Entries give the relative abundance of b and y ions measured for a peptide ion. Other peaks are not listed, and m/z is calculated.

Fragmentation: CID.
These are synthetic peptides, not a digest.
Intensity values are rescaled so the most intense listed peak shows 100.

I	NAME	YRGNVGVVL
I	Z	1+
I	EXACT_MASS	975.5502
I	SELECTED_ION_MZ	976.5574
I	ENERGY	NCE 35
m/z (Th)	RelativeIntensity	annotation
845.4628	100.0	b_8
746.3944	34.2	b_7
320.1717	22.6	b_2
491.2361	17.6	b_4
647.3260	13.4	b_6
590.3045	11.3	b_5
813.4941	7.5	y_8
377.1932	6.5	b_3
657.3930	3.0	y_7
486.3286	1.5	y_5
600.3715	1.0	y_6
387.2602	0.9	y_4
330.2387	0.4	y_3
END

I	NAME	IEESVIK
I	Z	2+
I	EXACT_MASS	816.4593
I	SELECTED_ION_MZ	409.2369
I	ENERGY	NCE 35
m/z (Th)	RelativeIntensity	annotation
575.3399	100.0	y_5
243.1339	35.9	b_2
704.3825	35.0	y_6
446.2973	7.4	y_4
372.1765	7.4	b_3
558.2770	2.2	b_5
147.1128	2.1	y_1
359.2653	2.0	y_3
260.1969	1.7	y_2
671.3610	1.4	b_6
352.6949	0.7	y_6^2
459.2086	0.7	b_4
288.1736	0.5	y_5^2
END

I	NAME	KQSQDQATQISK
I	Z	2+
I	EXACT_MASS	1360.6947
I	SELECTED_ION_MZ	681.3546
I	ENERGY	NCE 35
m/z (Th)	RelativeIntensity	annotation
1105.5483	100.0	y_10
587.2784	87.6	b_5
1128.5643	60.3	b_10
608.3018	57.0	b_11^2
617.3071	51.2	y_11^2
1015.4803	49.5	b_9
890.4578	46.3	y_8
647.3723	40.9	y_6
234.1448	36.8	y_2
775.4308	35.8	y_7
576.3351	34.6	y_5
887.4218	30.6	b_8
1215.5964	25.0	b_11
1233.6069	23.2	y_11
347.2289	18.9	y_3
472.2514	17.8	b_4
509.7618	14.6	y_9^2
475.2875	11.4	y_4
444.2145	10.8	b_8^2
257.1608	10.5	b_2
508.2438	8.7	b_9^2
1018.5164	7.0	y_9
344.1928	6.2	b_3
715.3369	4.9	b_6
564.7858	4.9	b_10^2
786.3741	4.5	b_7
324.1898	4.4	y_6^2
358.1721	1.6	b_6^2
END

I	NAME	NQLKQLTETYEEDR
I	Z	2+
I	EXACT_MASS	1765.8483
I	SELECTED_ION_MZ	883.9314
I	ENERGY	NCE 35
m/z (Th)	RelativeIntensity	annotation
1283.5750	100.0	y_10
1042.4324	87.1	y_8
1155.5165	81.0	y_9
812.3421	42.1	y_6
762.8807	40.6	y_12^2
1411.6699	39.0	y_11
941.3847	30.7	y_7
356.1928	27.9	b_3
706.3386	23.2	y_11^2
612.3464	19.9	b_5
711.2944	18.9	y_5
725.4304	17.7	b_6
1592.7439	15.3	b_13
1524.7540	14.2	y_12
548.2311	12.9	y_4
826.4781	12.0	b_7
826.9099	12.0	y_13^2
419.1885	9.3	y_3
955.5208	8.2	b_8
1348.6743	6.2	b_11
1477.7169	4.8	b_12
1056.5684	4.8	b_9
484.2878	4.6	b_4
290.1459	4.3	y_2
1219.6317	4.1	b_10
674.8408	2.6	b_11^2
471.1960	2.2	y_7^2
578.2618	2.1	y_9^2
642.2911	1.4	y_10^2
739.3621	1.3	b_12^2
610.3195	0.8	b_10^2
521.7198	0.8	y_8^2
478.2640	0.1	b_8^2
END

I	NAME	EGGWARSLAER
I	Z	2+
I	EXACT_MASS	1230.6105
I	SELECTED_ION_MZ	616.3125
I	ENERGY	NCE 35
m/z (Th)	RelativeIntensity	annotation
551.7913	100.0	y_10^2
1057.5061	32.8	b_10
575.3148	22.5	y_5
928.4636	13.1	b_9
488.2827	5.8	y_4
375.1987	5.4	y_3
657.3104	4.9	b_6
857.4265	4.8	b_8
523.2805	4.0	y_9^2
175.1190	3.9	y_1
244.0928	3.2	b_3
366.2116	2.7	y_6^2
304.1616	2.4	y_2
744.3423	2.0	b_7
494.7698	2.0	y_8^2
501.2092	1.3	b_5
187.0713	0.8	b_2
430.1721	0.7	b_4
529.2567	0.7	b_10^2
731.4158	0.4	y_6
802.4530	0.4	y_7
464.7354	0.4	b_9^2
429.2169	0.3	b_8^2
288.1610	0.3	y_5^2
329.1588	0.2	b_6^2
1102.5752	0.1	y_10
988.5323	0.1	y_8
1045.5537	0.1	y_9
END

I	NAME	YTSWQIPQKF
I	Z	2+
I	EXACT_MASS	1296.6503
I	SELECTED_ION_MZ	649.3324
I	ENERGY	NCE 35
m/z (Th)	RelativeIntensity	annotation
519.2925	100.0	y_4
779.3723	42.6	b_6
1033.5465	20.5	y_8
632.3766	16.8	y_5
294.1812	10.8	y_2
1004.4836	8.0	b_8
760.4352	7.6	y_6
265.1183	5.9	b_2
666.2882	5.3	b_5
946.5145	4.9	y_7
566.7929	4.5	b_9^2
517.2769	2.9	y_8^2
1132.5786	1.9	b_9
538.2296	1.8	b_4
567.8007	1.7	y_9^2
1134.5942	1.3	y_9
422.2398	1.2	y_3
876.4250	1.0	b_7
473.7609	0.9	y_7^2
352.1503	0.7	b_3
END

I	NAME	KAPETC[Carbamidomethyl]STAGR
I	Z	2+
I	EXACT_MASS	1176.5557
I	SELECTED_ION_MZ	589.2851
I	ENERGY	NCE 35
m/z (Th)	RelativeIntensity	annotation
489.7191	100.0	y_9^2
978.4309	57.8	y_9
525.2377	45.5	y_10^2
752.3356	21.1	y_7
1049.4680	20.7	y_10
881.3782	7.6	y_8
491.2572	7.4	y_5
1003.4513	6.6	b_10
651.2879	5.4	y_6
200.1394	4.6	b_2
527.2824	4.4	b_5
303.1775	3.7	y_3
232.1404	3.2	y_2
175.1190	3.0	y_1
426.2347	2.9	b_4
404.2252	2.6	y_4
326.1476	2.2	y_6^2
441.1927	1.5	y_8^2
376.6714	1.3	y_7^2
687.3130	1.3	b_6
875.3928	1.3	b_8
946.4299	1.1	b_9
246.1323	1.1	y_5^2
344.1602	0.8	b_6^2
438.2000	0.4	b_8^2
264.1448	0.2	b_5^2
END

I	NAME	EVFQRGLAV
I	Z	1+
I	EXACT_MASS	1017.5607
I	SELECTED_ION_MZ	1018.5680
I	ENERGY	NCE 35
m/z (Th)	RelativeIntensity	annotation
889.5254	100.0	y_8
901.4890	74.0	b_8
660.3464	51.0	b_5
790.4570	16.6	y_7
830.4519	14.8	b_7
643.3886	10.9	y_6
717.3679	8.2	b_6
515.3300	7.4	y_5
504.2453	2.6	b_4
376.1867	1.5	b_3
359.2289	0.4	y_4
302.2074	0.1	y_3
END

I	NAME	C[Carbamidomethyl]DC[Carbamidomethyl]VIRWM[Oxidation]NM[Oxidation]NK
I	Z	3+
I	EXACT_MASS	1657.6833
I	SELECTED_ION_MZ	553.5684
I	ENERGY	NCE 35
m/z (Th)	RelativeIntensity	annotation
692.3201	100.0	y_10^2
506.2286	57.6	y_7^2
535.1639	40.6	b_4
612.3048	37.3	y_9^2
562.7706	35.7	y_8^2
749.8336	23.1	y_11^2
522.2341	21.9	y_4
276.0649	14.8	b_2
436.0955	13.6	b_3
855.3488	9.3	y_6
648.2480	9.3	b_5
402.6782	5.7	b_6^2
699.7747	4.9	b_10^2
669.2695	4.4	y_5
428.1780	4.2	y_6^2
261.1557	4.2	y_2
626.2570	3.7	b_9^2
495.7178	3.6	b_7^2
408.1911	2.9	y_3
569.2355	2.6	b_8^2
804.3491	2.2	b_6
335.1384	1.2	y_5^2
204.5992	0.9	y_3^2
990.4284	0.5	b_7
1124.5339	0.4	y_8
1383.6331	0.3	y_10
1137.4639	0.3	b_8
END

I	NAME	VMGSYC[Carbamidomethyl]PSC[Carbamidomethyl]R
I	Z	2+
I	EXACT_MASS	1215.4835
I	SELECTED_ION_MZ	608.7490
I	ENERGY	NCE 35
m/z (Th)	RelativeIntensity	annotation
986.3818	100.0	y_8
519.2344	91.1	y_4
679.2650	70.8	y_5
559.2148	51.2	y_9^2
842.3284	36.5	y_6
493.6946	32.1	y_8^2
698.2637	21.3	b_6
538.2330	20.6	b_5
231.1162	13.1	b_2
929.3604	12.0	y_7
421.6678	11.5	y_6^2
375.1697	7.3	b_4
288.1376	4.6	b_3
1042.3790	4.0	b_9
795.3164	2.9	b_7
335.1496	2.7	y_2
1117.4224	2.7	y_9
882.3484	1.6	b_8
175.1190	1.0	y_1
340.1362	1.0	y_5^2
465.1838	0.5	y_7^2
END

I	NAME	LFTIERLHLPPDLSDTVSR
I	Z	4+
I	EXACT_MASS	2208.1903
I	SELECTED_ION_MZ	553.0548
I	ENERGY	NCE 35
m/z (Th)	RelativeIntensity	annotation
535.9617	100.0	y_14^3
773.4431	83.5	b_13^2
716.9010	44.1	b_12^2
699.3760	43.5	y_18^3
577.2940	37.7	y_5
439.9274	36.5	b_11^3
446.2334	36.4	y_12^3
446.7222	36.4	y_8^2
725.3884	35.8	y_13^2
617.0000	27.0	b_16^3
515.9644	25.8	b_13^3
462.2671	23.4	y_4
583.3174	22.8	b_15^3
361.2194	20.8	y_3
650.3532	20.4	y_17^3
262.1510	19.0	y_2
664.3260	18.2	y_6
505.7927	18.1	b_8^2
816.9590	17.8	b_14^2
478.2697	17.5	b_12^3
874.4725	15.6	b_15^2
679.0334	14.6	b_18^3
659.3875	14.6	b_11^2
600.3170	14.4	y_11^2
777.4101	12.7	y_7
261.1598	12.0	b_2
604.3341	11.5	b_5
495.2485	10.2	y_9^2
562.3348	10.0	b_9^2
362.2074	9.5	b_3
475.2915	9.0	b_4
175.1190	6.5	y_1
332.6667	6.4	y_6^2
483.9281	6.1	y_13^3
543.7749	6.1	y_10^2
389.2087	6.1	y_7^2
337.5309	5.6	b_8^3
375.2256	5.2	b_9^3
289.1506	4.2	y_5^2
231.6372	4.2	y_4^2
437.2633	4.0	b_7^2
892.4371	3.9	y_8
803.4390	3.3	y_14^2
1010.5782	3.2	b_8
760.4352	2.7	b_6
974.5306	2.1	b_17^2
975.0262	2.1	y_17^2
181.1133	1.8	y_3^2
1123.6622	1.0	b_9
873.5193	0.6	b_7
924.5023	0.6	y_16^2
924.9963	0.6	b_16^2
1336.6855	0.5	y_12
989.4898	0.3	y_9
END

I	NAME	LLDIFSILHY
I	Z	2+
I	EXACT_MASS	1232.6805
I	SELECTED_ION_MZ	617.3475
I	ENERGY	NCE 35
m/z (Th)	RelativeIntensity	annotation
779.4086	100.0	y_6
1007.5197	97.6	y_8
526.8106	64.6	b_9^2
632.3402	54.3	y_5
342.2024	48.4	b_3
455.2864	36.6	b_4
602.3548	27.1	b_5
227.1754	24.3	b_2
432.2242	23.1	y_3
545.3082	20.9	y_4
504.2635	20.7	y_8^2
892.4927	18.2	y_7
1052.6139	17.4	b_9
319.1401	17.3	y_2
802.4709	12.4	b_7
689.3868	10.4	b_6
915.5550	8.1	b_8
182.0812	3.3	y_1
1120.6038	1.9	y_9
390.2080	0.8	y_6^2
END

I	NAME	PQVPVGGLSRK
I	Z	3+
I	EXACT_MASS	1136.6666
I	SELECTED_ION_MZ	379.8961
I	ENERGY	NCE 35
m/z (Th)	RelativeIntensity	annotation
456.7849	100.0	y_9^2
309.1901	44.0	y_6^2
617.3729	43.4	y_6
520.8142	42.5	y_10^2
521.3082	42.5	b_5
407.2507	37.8	y_8^2
422.2398	34.6	b_4
390.2459	32.4	y_3
226.1186	26.3	b_2
325.1870	25.2	b_3
280.6794	19.6	y_5^2
635.3511	15.0	b_7
496.2878	12.5	b_10^2
560.3515	11.0	y_5
503.3300	10.6	y_4
252.1686	7.4	y_4^2
813.4941	6.2	y_8
578.3297	6.1	b_6
358.7243	4.5	y_7^2
147.1128	4.2	y_1
716.4413	2.5	y_7
303.2139	2.2	y_2
195.6266	1.7	y_3^2
748.4352	0.7	b_8
912.5625	0.1	y_9
835.4672	0.1	b_9
152.1106	0.1	y_2^2
END